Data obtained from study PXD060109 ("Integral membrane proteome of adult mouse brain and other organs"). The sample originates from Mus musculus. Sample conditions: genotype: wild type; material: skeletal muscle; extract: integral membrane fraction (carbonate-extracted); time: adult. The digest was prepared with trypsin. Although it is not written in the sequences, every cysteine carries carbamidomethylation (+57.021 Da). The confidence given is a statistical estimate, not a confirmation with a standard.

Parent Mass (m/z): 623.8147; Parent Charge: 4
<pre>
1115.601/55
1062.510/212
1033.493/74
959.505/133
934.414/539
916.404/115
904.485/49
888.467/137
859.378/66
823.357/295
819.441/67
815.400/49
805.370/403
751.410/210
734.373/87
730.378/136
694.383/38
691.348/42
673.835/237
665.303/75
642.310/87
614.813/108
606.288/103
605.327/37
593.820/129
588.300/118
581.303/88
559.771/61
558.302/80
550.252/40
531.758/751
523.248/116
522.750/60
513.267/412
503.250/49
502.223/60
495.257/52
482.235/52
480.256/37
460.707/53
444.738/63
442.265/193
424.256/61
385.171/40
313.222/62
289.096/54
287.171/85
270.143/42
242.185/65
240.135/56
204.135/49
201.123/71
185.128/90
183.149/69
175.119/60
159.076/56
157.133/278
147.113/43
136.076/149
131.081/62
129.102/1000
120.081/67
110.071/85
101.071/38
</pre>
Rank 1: SAYKGDSGGPLLCAGVAHGIVSYGR (very high)
Calculated mass: 2491.2278 Da
Backbone bonds with an ion: 14 of 24
Protein: Mast cell protease 4 (Mcpt4, P21812)
Location: 196-220
Annotation:
<pre>
1115.601/55 = y11
1062.510/212 = none
1033.493/74 = b11
959.505/133 = y9
934.414/539 = none
916.404/115 = none
904.485/49 = none
888.467/137 = y8
859.378/66 = none
823.357/295 = b9
819.441/67 = none
815.400/49 = none
805.370/403 = none
751.410/210 = y7
734.373/87 = none
730.378/136 = y14++
694.383/38 = y6
691.348/42 = none
673.835/237 = y13++
665.303/75 = none
642.310/87 = none
614.813/108 = none
606.288/103 = none
605.327/37 = none
593.820/129 = y12++
588.300/118 = none
581.303/88 = y5
559.771/61 = none
558.302/80 = y11++
550.252/40 = none
531.758/751 = none
523.248/116 = none
522.750/60 = none
513.267/412 = none
503.250/49 = none
502.223/60 = none
495.257/52 = none
482.235/52 = y4
480.256/37 = y9++
460.707/53 = b10++
444.738/63 = y8++
442.265/193 = none
424.256/61 = none
385.171/40 = none
313.222/62 = none
289.096/54 = internal CAG
287.171/85 = none
270.143/42 = none
242.185/65 = none
240.135/56 = none
204.135/49 = none
201.123/71 = none
185.128/90 = none
183.149/69 = none
175.119/60 = y1
159.076/56 = b2
157.133/278 = none
147.113/43 = none
136.076/149 = immonium Y
131.081/62 = a2
129.102/1000 = none
120.081/67 = none
110.071/85 = immonium H
101.071/38 = none
</pre>